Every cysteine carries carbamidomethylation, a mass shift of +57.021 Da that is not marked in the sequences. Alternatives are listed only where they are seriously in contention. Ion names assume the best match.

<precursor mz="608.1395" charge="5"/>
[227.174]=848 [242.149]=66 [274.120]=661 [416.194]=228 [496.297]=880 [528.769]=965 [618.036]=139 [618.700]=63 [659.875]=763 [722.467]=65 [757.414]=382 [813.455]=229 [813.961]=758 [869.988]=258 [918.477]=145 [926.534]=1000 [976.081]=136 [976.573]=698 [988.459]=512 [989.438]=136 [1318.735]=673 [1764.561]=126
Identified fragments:
LL internal 227.174
AAV internal 242.149
b3 274.120
b5 416.194
y4 496.297
y17^3+ 618.036
y12^2+ 659.875
y6 722.467
y15^2+ 813.455
y16^2+ 869.988
y17^2+ 926.534
y18^2+ 976.081
y9-NH3 976.573
y12 1318.735
Possible sequences: {"AAMAAVAEAGSGVVLLLGHPLDGDVLLAHIR": "high, 90%"}
Monoisotopic mass: 3035.6590 Da; Precursor mass error: +0.7 ppm; Explained intensity: 68%; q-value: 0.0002; Order taken from the database: A1-M3, V6-V13, L17-H19, P20-V25, A28-R31

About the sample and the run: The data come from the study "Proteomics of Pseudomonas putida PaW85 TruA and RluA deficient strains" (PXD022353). The sample material stems from Pseudomonas putida KT2440. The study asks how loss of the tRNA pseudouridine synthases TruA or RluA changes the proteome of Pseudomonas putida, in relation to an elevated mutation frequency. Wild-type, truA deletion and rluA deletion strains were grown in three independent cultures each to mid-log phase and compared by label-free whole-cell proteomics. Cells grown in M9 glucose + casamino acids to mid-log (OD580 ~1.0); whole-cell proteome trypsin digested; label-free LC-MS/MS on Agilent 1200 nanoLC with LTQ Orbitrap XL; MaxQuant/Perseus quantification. Sample conditions: strain: PaW85 (KT2440 isogenic); material: whole cells; genotype: truA deletion; medium: M9 glucose + casamino acids; time: mid-log phase. The digestion used trypsin. Instrument | LTQ Orbitrap XL.